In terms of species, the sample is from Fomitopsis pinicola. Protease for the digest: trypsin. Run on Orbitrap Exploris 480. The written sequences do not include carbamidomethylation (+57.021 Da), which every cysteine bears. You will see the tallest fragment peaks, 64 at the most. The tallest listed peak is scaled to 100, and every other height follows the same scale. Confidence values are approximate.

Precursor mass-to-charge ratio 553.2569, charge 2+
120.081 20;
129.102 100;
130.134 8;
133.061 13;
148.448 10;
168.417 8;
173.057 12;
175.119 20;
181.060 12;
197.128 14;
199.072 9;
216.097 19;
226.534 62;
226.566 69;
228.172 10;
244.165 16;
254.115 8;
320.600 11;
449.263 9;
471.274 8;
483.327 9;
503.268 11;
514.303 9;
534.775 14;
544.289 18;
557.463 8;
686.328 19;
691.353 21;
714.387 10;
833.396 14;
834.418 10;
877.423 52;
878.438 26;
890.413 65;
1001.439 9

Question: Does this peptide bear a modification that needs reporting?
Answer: No reportable modification.

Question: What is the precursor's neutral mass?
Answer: 1104.499 Da, found by subtracting 1.00728 from the m/z and multiplying the difference by 2.

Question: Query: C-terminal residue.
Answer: The residue is arginine (R).

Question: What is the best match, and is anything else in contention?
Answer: SQGFNYAYR, probability 0.99

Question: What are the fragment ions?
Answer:
| m/z | ion |
|---|---|
| 175.119 | y1 |
| 686.328 | y5 |
| 833.396 | y6 |
| 890.413 | y7 |
| 216.097 | b2 |
| 1001.439 | y8-NH3 |
| 199.072 | b2-NH3 |
| 120.081 | Imm-F |

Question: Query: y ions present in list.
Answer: y1, y5, y6 and y7.

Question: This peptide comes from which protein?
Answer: DUF2433 domain-containing protein (DAEQUDRAFT_767517, A0A165NHZ5, Daedalea quercina), residues 386 to 394 (other genes whose proteins hold it: 1).

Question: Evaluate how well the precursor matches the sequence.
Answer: The expected m/z is 553.2567, making the error +0.4 ppm.